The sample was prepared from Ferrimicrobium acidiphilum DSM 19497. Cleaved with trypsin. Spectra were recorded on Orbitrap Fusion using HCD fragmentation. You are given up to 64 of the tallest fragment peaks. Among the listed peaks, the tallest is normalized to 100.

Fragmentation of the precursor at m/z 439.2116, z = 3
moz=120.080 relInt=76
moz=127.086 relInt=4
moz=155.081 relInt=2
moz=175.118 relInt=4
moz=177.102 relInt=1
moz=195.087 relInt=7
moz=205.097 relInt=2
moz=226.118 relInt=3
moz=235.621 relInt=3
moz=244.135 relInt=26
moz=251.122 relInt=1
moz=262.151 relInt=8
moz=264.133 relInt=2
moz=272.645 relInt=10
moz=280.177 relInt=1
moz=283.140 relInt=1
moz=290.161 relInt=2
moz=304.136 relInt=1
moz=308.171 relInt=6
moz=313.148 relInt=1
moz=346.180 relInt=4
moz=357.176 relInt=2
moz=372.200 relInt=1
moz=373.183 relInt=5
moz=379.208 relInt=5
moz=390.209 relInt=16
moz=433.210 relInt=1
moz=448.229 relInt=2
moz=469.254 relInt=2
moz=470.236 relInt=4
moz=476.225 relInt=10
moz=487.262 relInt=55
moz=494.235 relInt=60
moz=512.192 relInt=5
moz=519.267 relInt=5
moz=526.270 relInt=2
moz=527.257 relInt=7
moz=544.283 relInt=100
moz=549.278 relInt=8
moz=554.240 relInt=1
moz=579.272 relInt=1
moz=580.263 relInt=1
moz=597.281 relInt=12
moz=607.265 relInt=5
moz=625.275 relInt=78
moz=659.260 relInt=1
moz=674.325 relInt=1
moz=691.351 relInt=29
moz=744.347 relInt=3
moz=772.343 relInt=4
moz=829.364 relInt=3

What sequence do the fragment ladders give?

Precursor (3+) at m/z 439.2116: neutral mass 1314.613 Da.

From a start of water plus a proton (19.018), the y ions read from the C-terminal end:
y1 175.118: +156.100 = R
y2 262.151: +87.033 = S
y3 390.209: +128.058 = Q
y4 487.262: +97.053 = P
y5 544.283: +57.021 = G
y6 691.351: +147.068 = F
From the last y ion to the whole peptide (MH+): 624.27 = a stretch that the mass alone does not identify

b series read N-terminus first; origin at a proton (1.007):
b2 195.087: +194.080 = perhaps G + H (order unknown)
b3 308.171: +113.084 = L/I
b4 379.208: +71.037 = A
b5 494.235: +115.027 = D
b6 625.275: +131.040 = M
b7 772.343: +147.068 = F
b8 829.364: +57.021 = G

Putting the steps together: [194.080 Da]LADMFGPQSR. This is not a full sequence. Read L as L or I.

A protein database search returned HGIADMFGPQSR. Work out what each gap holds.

HG weighs 194.080, for the gap of 194.080.
Its calculated mass is 1314.614 Da, and the precursor gives 1314.613.

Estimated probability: 99%
Peaks accounted for: [(175.118, "y1 +R"), (262.151, "y2 +S"), (390.209, "y3 +Q"), (487.262, "y4 +P"), (244.135, "y4++"), (544.283, "y5 +G"), (272.645, "y5++"), (691.351, "y6 +F"), (346.180, "y6++"), (195.087, "b2 +HG"), (308.171, "b3 +I"), (379.208, "b4 +A"), (494.235, "b5 +D"), (625.275, "b6 +M"), (772.343, "b7 +F"), (829.364, "b8 +G"), (372.200, "y3-H2O"), (373.183, "y3-NH3"), (469.254, "y4-H2O"), (470.236, "y4-NH3"), (235.621, "y4-NH3++"), (526.270, "y5-H2O"), (527.257, "y5-NH3"), (264.133, "y5-NH3++"), (674.325, "y6-NH3"), (290.161, "b3-H2O"), (476.225, "b5-H2O"), (607.265, "b6-H2O"), (304.136, "b6-H2O++"), (280.177, "a3"), (597.281, "a6"), (744.347, "a7"), (433.210, "parent-H2O+++"), (127.086, "internal GP-CO"), (155.081, "internal GP"), (177.102, "internal FG-CO"), (205.097, "internal FG"), (226.118, "internal PQ"), (283.140, "internal GPQ"), (313.148, "internal PQS"), (357.176, "internal GIAD"), (120.080, "Imm-F")]